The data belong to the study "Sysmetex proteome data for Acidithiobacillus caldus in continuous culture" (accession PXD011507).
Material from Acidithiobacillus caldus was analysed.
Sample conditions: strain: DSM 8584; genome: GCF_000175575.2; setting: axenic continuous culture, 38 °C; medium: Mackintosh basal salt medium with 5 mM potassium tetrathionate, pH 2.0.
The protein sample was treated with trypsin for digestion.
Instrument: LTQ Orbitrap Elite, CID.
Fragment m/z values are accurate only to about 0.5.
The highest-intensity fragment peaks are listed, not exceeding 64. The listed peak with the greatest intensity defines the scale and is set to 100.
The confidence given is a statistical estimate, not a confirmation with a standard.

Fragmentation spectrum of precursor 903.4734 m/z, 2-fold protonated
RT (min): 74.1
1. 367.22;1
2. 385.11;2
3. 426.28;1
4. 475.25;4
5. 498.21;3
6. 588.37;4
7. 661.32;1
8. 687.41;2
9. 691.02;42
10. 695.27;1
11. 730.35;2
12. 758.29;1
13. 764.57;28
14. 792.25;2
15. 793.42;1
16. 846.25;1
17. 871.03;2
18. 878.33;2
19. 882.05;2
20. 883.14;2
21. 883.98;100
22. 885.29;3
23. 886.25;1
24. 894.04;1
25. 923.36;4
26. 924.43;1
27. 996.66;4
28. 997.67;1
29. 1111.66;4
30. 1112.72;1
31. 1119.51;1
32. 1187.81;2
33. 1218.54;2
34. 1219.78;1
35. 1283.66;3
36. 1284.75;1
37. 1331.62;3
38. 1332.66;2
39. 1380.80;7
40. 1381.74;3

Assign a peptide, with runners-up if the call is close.
1) YDFPGDDIPVVIGSALK: 99%

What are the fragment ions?
475.25 -> y5, 588.37 -> y6, 687.41 -> y7, 691.02 -> y14²⁺, 695.27 -> b6, 764.57 -> y15²⁺, 923.36 -> b8, 924.43 -> b8 iso1, 996.66 -> y10, 997.67 -> y10 iso1, 1111.66 -> y11, 1112.72 -> y11 iso1, 1119.51 -> b10, 1218.54 -> b11, 1283.66 -> y13, 1284.75 -> y13 iso1, 1331.62 -> b12, 1332.66 -> b12 iso1, 1380.80 -> y14, 1381.74 -> y14 iso1